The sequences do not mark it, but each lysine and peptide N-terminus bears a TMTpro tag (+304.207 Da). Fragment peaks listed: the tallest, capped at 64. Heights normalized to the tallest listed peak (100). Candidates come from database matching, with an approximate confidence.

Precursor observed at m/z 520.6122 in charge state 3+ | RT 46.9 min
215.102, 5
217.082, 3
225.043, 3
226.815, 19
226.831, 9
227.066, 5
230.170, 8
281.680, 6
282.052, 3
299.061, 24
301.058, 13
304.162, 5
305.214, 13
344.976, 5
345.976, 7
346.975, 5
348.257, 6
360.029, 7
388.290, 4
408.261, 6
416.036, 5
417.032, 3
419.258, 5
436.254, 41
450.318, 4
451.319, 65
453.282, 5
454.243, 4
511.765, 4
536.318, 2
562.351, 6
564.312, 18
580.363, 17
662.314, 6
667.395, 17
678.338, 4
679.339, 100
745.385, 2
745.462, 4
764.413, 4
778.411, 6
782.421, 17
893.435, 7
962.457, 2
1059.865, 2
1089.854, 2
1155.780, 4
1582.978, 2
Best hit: MQDVDSEK
Probability: 99%
Could also be: none in contention
Modifications: only the fixed ones
Matched intensity: 66%
Backbone bonds with an ion: 7 of 7
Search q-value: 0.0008
From protein: Recombinase (Bd2271, Q6MKV6)
Position in protein: 435-442
Species: Bdellovibrio bacteriovorus
Identified fragments: 451.319 -> y1 +K, 580.363 -> y2 +E, 667.395 -> y3 +S, 782.421 -> y4 +D, 436.254 -> b1 +M, 564.312 -> b2 +Q, 679.339 -> b3 +D, 778.411 -> b4 +V, 893.435 -> b5 +D, 562.351 -> y2-H2O, 281.680 -> y2-H2O^2, 764.413 -> y4-H2O, 662.314 -> b3-NH3, 962.457 -> b6-H2O, 408.261 -> a1, 536.318 -> a2, 215.102 -> internal DV, 217.082 -> internal SE, 305.214 -> tag ion

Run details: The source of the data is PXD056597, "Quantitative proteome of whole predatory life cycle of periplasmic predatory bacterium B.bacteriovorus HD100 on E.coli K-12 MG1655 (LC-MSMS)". Organism(s): Bdellovibrio bacteriovorus HD100. Sample conditions: strain: HD100 and K-12 MG1655; material: cell pellet; genotype: wild type; medium: Ca/HEPES buffer. Enzyme: trypsin. Measurements were performed with Orbitrap Fusion Lumos as the instrument.